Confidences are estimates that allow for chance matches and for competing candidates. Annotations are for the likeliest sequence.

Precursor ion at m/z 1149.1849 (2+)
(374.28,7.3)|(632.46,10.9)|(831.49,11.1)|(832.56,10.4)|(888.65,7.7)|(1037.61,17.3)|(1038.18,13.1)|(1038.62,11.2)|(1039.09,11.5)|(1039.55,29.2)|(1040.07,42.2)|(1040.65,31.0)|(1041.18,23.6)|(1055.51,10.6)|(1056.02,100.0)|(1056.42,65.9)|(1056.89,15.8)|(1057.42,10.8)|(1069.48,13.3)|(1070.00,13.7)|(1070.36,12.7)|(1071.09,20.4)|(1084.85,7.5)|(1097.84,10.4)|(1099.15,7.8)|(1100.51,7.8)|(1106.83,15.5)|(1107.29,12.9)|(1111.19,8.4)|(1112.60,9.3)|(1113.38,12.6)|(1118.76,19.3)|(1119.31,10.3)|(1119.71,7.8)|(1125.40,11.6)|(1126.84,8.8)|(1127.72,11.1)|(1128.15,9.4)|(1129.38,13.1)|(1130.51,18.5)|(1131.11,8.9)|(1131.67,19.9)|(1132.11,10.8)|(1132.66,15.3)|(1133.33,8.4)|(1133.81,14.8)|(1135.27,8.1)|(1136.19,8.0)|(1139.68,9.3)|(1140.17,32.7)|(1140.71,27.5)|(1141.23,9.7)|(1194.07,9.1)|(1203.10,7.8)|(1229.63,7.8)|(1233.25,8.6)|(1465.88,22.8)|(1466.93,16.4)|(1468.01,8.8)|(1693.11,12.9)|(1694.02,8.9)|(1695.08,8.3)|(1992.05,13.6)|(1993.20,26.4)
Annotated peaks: [(632.46, "y6"), (831.49, "b5"), (888.65, "b6"), (1140.17, "precursor-H2O 2+"), (1465.88, "y12"), (1466.93, "y12 isotope"), (1693.11, "y14"), (1694.02, "y14 isotope")]
ID: [iTRAQ8plex]-SLVNLGGSK[iTRAQ8plex]SISISVAR selected as M+1
Estimated confidence: 0.45
Close rivals: nothing close
Observed mass: 2296.355 Da (M+1 peak)

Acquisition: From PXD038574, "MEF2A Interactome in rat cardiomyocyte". Organism: Rattus norvegicus. Anti-Flag magnetic bead IP, acidic elution, trypsin digestion, iTRAQ 6-plex labelling, pooled, C18 desalting and high-pH reversed-phase fractionation; nano-LC C18 on Orbitrap Fusion with SPS-MS3 quantification. Experimental condition: strain: Sprague Dawley; material: primary neonatal cardiomyocytes; treatment: anti-Flag immunoprecipitation; medium: DMEM/F12 with 10% fetal bovine serum; mixed conditions: 3 Flag-MEF2A transfected and 3 non-transfected control IPs. The proteins had been digested by trypsin. Peptides were fragmented with CID and the spectra were recorded on Orbitrap Fusion. The fragment scans are low resolution (about ±0.5 m/z).